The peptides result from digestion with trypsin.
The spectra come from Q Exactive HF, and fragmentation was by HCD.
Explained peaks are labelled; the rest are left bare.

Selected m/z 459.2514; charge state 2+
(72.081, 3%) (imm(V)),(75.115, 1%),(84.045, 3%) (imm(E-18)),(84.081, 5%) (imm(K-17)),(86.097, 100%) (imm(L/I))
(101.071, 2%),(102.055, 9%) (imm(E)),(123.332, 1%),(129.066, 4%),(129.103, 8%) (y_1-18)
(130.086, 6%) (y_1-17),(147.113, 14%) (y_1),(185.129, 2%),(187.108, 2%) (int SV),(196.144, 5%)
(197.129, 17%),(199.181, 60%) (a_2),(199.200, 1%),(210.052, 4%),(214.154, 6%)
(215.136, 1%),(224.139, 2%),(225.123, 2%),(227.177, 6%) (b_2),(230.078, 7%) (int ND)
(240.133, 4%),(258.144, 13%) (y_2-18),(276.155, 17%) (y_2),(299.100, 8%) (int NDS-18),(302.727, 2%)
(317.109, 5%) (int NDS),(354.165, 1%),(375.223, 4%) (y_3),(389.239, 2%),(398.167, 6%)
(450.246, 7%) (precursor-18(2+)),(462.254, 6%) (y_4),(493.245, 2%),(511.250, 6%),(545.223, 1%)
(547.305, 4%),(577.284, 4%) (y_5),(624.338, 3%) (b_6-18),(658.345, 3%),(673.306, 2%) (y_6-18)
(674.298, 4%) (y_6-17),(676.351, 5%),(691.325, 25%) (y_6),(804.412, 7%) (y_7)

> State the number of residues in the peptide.
Its length is 8 residues.

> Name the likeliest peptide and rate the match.
LINDSVEK [0.99]